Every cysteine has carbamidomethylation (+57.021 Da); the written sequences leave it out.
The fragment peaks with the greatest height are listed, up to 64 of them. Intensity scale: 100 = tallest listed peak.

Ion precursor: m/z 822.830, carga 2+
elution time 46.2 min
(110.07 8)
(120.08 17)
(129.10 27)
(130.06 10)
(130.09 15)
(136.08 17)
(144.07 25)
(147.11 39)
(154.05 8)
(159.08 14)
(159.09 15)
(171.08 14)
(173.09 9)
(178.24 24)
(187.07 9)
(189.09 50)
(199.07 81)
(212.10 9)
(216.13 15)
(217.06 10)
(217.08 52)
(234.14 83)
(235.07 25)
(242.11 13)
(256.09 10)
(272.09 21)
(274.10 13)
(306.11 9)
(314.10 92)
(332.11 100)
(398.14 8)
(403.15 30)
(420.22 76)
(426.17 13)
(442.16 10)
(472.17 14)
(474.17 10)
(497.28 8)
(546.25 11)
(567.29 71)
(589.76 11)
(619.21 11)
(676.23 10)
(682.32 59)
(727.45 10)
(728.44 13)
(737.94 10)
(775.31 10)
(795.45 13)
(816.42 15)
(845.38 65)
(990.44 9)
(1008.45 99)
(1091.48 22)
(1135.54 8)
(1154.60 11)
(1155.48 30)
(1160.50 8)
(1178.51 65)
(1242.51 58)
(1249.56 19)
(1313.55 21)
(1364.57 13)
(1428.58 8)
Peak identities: 147.11 (y1), 234.14 (y2), 420.22 (y3), 567.29 (y4), 682.32 (y5), 845.38 (y6), 1008.45 (y7), 1155.48 (y8), 1242.51 (y9), 1313.55 (y10), 1428.58 (y11), 217.08 (b2), 332.11 (b3), 403.15 (b4), 129.10 (y1-H2O), 130.09 (y1-NH3), 216.13 (y2-H2O), 990.44 (y7-H2O), 1091.48 (y8-CH4SO), 1178.51 (y9-CH4SO), 1249.56 (y10-CH4SO), 1364.57 (y11-CH4SO), 199.07 (b2-H2O), 314.10 (b3-H2O), 472.17 (b5-H2O), 619.21 (b6-H2O), 189.09 (a2), 159.08 (internal AS), 187.07 (internal DA), 217.06 (internal SM[Oxidation]-H2O), 235.07 (internal SM[Oxidation]), 256.09 (internal DAS-H2O), 274.10 (internal DAS), 306.11 (internal ASM[Oxidation]), 398.14 (internal SM[Oxidation]Y), 426.17 (internal YDF), 442.16 (internal YYD), 474.17 (internal M[Oxidation]YY), 120.08 (immonium F), 136.08 (immonium Y), 159.09 (immonium W)
Candidate: DTDASM[Oxidation]YYDFWSK
Conf.: near certain
Chemical formula: C74H97N15O26S | Calculated mass: 1643.6450 Da | Precursor neutral mass: 1643.645 Da | Stretches of unproven order: D1-T2

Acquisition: Sample from Prevotella intermedia ATCC 25611 = DSM 20706. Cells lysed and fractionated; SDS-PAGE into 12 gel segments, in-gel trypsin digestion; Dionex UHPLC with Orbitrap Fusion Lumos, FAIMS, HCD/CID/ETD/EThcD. The sample: strain: ATCC 25611. Enzymatic digestion was performed using trypsin. Data were collected with HCD fragmentation on Orbitrap Fusion Lumos.